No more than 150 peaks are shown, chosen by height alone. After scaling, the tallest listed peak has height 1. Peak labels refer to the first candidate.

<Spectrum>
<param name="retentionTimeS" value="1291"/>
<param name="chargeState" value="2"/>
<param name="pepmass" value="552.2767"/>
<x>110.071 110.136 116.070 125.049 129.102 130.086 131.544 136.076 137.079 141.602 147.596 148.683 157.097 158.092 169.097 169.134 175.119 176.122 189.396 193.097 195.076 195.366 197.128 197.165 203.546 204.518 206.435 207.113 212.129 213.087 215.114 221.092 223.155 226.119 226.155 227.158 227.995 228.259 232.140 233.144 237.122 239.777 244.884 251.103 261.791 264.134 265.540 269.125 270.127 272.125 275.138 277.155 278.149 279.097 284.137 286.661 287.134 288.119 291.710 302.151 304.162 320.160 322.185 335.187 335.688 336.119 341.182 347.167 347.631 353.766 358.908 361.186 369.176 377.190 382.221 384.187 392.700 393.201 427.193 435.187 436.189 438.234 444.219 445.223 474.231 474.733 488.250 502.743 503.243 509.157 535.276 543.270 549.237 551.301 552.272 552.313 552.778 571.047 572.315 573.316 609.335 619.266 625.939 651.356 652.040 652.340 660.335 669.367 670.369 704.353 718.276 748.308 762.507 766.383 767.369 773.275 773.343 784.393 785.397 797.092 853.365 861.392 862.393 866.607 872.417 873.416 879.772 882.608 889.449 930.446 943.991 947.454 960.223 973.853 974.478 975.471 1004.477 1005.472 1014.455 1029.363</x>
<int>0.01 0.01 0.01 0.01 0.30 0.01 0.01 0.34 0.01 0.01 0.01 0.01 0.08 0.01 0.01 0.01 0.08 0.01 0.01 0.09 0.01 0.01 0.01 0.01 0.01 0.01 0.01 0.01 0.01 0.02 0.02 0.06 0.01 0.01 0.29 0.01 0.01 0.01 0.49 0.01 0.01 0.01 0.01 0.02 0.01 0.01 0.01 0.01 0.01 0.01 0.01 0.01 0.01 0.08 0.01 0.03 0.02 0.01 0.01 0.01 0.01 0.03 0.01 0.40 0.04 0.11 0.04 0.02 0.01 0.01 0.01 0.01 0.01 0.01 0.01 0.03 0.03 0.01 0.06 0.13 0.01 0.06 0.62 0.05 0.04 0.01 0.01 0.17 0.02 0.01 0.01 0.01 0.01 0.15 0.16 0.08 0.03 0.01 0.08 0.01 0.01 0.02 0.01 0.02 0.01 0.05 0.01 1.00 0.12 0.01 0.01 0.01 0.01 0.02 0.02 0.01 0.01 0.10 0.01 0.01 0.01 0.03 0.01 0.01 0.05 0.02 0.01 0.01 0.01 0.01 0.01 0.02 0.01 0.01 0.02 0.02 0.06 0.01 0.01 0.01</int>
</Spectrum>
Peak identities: 129.10: a2, 136.08: immonium Y, 137.08: immonium Y isotope, 157.10: b2, 158.09: y1-17, 175.12: y1, 176.12: y1 isotope, 193.10: internal-GY-28, 213.09: internal-DP, 215.11: y2-17, 221.09: internal-GY, 226.16: internal-PK, 227.16: internal-PK isotope, 232.14: y2, 233.14: y2 isotope, 251.10: internal-YD-28, 278.15: y5-17^2+, 279.10: internal-YD, 286.66: y5^2+, 302.15: b3-18, 320.16: b3, 335.19: y6^2+, 335.69: y6^2+ isotope, 336.12: internal-GYD, 341.18: internal-DPK, 347.17: y3, 384.19: y7-17^2+, 392.70: y7^2+, 393.20: y7^2+ isotope, 427.19: y4-17, 435.19: b4, 436.19: b4 isotope, 438.23: internal-DPKP, 444.22: y4, 445.22: y4 isotope, 474.23: y8^2+, 474.73: y8^2+ isotope, 502.74: y9^2+, 503.24: y9^2+ isotope, 543.27: precursor-18^2+, 572.32: y5, 573.32: y5 isotope, 651.36: y6-18, 652.34: y6-17, 660.34: b6, 669.37: y6, 670.37: y6 isotope, 766.38: y7-18, 767.37: y7-17, 784.39: y7, 785.40: y7 isotope, 872.42: b8, 873.42: b8 isotope, 947.45: y8, 1004.48: y9, 1005.47: y9 isotope
Best candidate: VGYDPKPDGR
Confidence in the match: 99%
Close rivals: nothing close
PTMs: none
Calculated mass: 1102.5407 Da
Bond coverage: 9 of 9

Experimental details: Origin (species): Homo sapiens. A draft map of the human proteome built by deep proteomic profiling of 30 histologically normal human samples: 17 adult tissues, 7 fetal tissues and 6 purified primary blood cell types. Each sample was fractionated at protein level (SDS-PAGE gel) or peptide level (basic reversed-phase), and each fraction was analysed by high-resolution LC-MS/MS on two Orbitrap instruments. The digestion used trypsin. The fragments were produced by HCD.